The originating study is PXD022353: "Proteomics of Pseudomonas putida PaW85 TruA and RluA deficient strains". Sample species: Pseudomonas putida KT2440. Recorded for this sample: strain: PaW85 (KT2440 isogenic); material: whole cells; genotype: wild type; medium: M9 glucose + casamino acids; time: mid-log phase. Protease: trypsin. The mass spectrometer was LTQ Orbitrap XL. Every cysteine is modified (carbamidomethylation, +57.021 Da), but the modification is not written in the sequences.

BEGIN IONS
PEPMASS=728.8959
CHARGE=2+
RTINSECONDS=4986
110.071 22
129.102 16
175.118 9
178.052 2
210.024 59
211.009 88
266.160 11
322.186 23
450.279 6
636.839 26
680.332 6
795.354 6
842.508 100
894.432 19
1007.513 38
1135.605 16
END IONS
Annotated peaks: Imm-H 110.071; y1 175.118; b3 322.186; b4 450.279; y11++ 636.839; y6 680.332; y7 795.354; y8 894.432; y9 1007.513; y10 1135.605
Potential peptides: {"LAHKLVDATFADR": "99%"}
Molecular formula: C65H105N19O19
Precursor error: -4.2 ppm
Bonds covered: 7 of 12
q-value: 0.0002
Organism: Pseudomonas putida